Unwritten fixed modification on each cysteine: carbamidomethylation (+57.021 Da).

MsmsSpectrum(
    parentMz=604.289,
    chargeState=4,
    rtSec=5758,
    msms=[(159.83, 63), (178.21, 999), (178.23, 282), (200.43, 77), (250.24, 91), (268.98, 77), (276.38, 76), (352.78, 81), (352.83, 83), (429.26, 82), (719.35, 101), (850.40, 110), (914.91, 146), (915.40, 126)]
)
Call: MLDLLEDFLEHEGYK[+114.0429]YER
Est. probability: 60%
Precursor neutral mass: 2413.127 Da
Peak identities: 719.35 (y10++) | 850.40 (y12++) | 914.91 (y13++)

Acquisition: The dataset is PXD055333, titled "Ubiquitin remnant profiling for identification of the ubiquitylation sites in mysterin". The sample was prepared from Homo sapiens. Sample details: strain: HEK293T; material: cells; genotype: mysterin ATPase mutant (K2426A/K2775A) overexpression; extract: K-ε-GG ubiquitin remnant peptide enrichment. The enzyme used for digestion was trypsin. The mass spectrometer used was Orbitrap Fusion Lumos, with HCD as the fragmentation method.